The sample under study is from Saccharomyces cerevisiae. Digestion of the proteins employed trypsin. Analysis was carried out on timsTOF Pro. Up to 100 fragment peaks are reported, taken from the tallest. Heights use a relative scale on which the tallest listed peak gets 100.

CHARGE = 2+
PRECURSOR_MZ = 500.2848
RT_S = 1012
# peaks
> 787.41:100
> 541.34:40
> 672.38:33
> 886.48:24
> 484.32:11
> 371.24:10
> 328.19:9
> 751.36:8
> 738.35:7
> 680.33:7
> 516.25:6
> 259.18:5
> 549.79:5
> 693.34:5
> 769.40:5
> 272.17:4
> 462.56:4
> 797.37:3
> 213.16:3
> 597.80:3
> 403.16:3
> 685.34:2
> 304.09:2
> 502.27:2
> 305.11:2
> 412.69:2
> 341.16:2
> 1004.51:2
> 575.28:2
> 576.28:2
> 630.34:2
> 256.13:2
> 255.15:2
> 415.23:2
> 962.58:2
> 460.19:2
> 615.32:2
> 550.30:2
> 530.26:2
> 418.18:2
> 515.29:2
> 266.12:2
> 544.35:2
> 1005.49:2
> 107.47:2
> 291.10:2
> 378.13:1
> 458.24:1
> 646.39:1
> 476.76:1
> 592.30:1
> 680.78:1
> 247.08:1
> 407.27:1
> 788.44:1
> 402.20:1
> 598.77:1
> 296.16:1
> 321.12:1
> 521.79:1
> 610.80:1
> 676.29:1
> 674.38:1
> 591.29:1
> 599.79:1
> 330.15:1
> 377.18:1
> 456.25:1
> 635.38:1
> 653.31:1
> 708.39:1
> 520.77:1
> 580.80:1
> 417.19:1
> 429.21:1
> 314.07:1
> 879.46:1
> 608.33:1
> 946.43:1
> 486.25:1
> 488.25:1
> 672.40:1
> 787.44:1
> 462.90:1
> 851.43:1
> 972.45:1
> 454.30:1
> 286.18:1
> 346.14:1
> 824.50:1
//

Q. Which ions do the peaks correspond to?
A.
272.17 → y2
371.24 → y3
484.32 → y4
541.34 → y5
672.38 → y6
787.41 → y7
886.48 → y8
213.16 → b2
328.19 → b3
516.25 → b5
255.15 → y2-NH3
769.40 → y7-H2O
488.25 → a5
346.14 → internal-VDM
403.16 → internal-VDMG

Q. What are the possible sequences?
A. IVDMGLVPR (confidence 99%)

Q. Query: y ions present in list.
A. y2, y3, y4, y5, y6, y7 and y8.

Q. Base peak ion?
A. The signal at m/z 787.41 is annotated y7: the last 7 residues (DMGLVPR), charge 1+.

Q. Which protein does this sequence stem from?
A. GPI transamidase component GAA1 (GAA1, P39012), residues 11 to 19.

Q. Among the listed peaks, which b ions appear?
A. b2, b3 and b5.